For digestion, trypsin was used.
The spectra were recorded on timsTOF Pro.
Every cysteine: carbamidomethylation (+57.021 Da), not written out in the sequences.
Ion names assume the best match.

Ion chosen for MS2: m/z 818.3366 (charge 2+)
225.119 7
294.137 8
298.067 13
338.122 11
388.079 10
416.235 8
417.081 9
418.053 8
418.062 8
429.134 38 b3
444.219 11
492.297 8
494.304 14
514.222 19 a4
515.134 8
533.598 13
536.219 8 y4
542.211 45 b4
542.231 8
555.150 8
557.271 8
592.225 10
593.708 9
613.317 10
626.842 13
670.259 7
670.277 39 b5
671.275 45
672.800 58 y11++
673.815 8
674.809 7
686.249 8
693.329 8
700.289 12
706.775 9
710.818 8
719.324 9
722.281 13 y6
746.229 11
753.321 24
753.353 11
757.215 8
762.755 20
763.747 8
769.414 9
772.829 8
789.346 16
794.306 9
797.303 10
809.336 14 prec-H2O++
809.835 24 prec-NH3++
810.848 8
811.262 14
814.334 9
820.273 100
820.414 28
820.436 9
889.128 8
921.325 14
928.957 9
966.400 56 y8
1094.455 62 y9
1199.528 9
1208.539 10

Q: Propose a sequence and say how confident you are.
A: MCHLQFPGENCSR
Posterior probability: 98%
Other candidates: none close

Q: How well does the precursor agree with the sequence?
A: Referenced to the computed m/z of 818.3449, the error is -10.1 ppm.

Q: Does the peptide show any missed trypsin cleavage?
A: No site was missed.

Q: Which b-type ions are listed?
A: b3, b4 and b5.

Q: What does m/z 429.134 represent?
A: m/z 429.134 is identified as b3, representing the first 3 residues (MCH), charge 1+.